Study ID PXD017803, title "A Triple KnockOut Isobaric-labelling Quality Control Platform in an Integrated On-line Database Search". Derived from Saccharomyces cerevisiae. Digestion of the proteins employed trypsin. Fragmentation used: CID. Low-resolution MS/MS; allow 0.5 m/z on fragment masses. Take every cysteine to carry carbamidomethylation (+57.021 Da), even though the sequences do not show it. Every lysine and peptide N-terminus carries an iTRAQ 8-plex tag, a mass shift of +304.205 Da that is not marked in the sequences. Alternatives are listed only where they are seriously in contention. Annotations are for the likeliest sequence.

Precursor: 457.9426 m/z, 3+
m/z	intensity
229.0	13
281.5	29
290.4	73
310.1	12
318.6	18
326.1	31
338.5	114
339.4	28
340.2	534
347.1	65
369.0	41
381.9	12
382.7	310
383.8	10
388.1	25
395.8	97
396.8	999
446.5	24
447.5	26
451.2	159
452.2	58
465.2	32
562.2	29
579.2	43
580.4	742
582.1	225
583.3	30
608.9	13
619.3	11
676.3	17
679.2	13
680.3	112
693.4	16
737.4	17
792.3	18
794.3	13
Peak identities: {"451.2": "y1 +K", "580.4": "y2 +E", "340.2": "y3^2 +V", "347.1": "b4^2", "396.8": "b5^2 +V", "338.5": "b4-H2O^2 or b4-NH3^2", "452.2": "y1+i"}
ID: AVSMVEK
Confidence in the match: 0.90
Close rivals: -
Molecular formula: C46[13C]14H106N14[15N]2O17S | Calculated monoisotopic mass: 1370.8053 Da | Precursor mass error: +0.5 ppm | Matched intensity: 67% | From protein: Mitochondrial import inner membrane translocase subunit TIM21 (TIM21, P53220) | Protein's organism: Saccharomyces cerevisiae | Order taken from the database: A1-M4